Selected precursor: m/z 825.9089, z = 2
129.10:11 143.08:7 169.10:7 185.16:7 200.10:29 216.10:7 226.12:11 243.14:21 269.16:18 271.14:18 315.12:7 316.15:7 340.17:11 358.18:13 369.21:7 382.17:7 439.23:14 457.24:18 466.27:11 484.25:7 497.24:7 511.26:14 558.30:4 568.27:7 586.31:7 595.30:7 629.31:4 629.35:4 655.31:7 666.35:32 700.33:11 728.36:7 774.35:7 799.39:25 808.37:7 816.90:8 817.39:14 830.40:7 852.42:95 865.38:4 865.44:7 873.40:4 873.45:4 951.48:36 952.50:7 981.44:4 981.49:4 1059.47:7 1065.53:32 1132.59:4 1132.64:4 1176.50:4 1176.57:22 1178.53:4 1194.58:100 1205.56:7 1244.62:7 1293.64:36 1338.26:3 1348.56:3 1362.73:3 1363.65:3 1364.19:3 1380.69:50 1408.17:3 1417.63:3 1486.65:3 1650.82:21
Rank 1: AAGASVENVWAETFAK [99%]
Mods: none; Molecular formula: C74H111N19O24; Precursor error: -1.0 ppm; Explained intensity: 73%; Backbone bonds with an ion: 11 of 15; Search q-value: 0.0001; Observed mass: 1649.803 Da; Order not fixed by the main ion series: T13-K16
Peak identities: 143.08 b2, 200.10 b3, 216.10 internal GAS, 243.14 a4, 271.14 b4, 316.15 internal SVE, 340.17 b5-H2O, 358.18 b5, 439.23 b6-H2O, 457.24 b6, 466.27 y4, 568.27 b7-H2O, 595.30 y5, 666.35 y6, 700.33 b8, 799.39 b9, 816.90 precursor-H2O 2+, 817.39 precursor-NH3 2+, 852.42 y7, 951.48 y8, 1065.53 y9, 1176.57 y10-H2O, 1194.58 y10, 1293.64 y11, 1363.65 y12-NH3, 1380.69 y12, 1650.82 precursor

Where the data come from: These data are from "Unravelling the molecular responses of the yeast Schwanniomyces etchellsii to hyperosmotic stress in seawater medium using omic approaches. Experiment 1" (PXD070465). Conditions of this sample: organism: Schwanniomyces etchellsii; strain: CECT 11406; material: yeast cells. The proteins were cleaved with trypsin. The measurements were made on TripleTOF 6600+.